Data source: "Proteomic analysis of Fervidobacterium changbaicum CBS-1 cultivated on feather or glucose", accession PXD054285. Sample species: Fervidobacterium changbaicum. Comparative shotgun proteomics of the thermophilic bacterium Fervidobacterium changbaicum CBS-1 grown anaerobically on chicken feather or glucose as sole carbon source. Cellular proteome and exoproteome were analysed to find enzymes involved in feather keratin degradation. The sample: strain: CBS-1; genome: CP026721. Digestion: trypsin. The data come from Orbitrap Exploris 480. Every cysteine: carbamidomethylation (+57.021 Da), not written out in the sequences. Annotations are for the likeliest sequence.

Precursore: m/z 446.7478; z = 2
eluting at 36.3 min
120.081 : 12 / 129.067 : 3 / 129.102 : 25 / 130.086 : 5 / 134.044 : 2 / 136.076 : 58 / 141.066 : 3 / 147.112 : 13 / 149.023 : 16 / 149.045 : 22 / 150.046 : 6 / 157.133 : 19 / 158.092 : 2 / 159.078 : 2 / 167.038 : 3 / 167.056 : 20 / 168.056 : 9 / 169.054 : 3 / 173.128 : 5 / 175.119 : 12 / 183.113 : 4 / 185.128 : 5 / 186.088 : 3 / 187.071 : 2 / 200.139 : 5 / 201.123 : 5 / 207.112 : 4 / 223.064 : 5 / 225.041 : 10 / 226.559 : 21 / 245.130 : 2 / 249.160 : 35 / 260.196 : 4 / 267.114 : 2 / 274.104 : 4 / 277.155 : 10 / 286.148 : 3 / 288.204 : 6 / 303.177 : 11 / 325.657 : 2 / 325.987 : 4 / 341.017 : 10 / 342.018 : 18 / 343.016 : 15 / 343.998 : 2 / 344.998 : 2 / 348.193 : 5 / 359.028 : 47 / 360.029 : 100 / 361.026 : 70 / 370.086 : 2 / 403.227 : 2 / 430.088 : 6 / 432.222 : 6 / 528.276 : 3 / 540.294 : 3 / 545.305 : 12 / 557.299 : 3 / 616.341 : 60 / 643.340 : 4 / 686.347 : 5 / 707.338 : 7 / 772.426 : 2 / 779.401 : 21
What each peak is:
m/z 136.076: imm. Y
m/z 158.092: y1-NH3
m/z 175.119: y1
m/z 249.160: a2
m/z 277.155: b2
m/z 286.148: y2-NH3
m/z 303.177: y2
m/z 348.193: b3
m/z 432.222: y3
m/z 528.276: y4-NH3
m/z 545.305: y4
m/z 616.341: y5
m/z 779.401: y6
Top hit: LYALEQR (0.99)
Modifications: none
Intensity explained: 30%
Taxon: Fervidobacterium changbaicum
Order taken from the database: none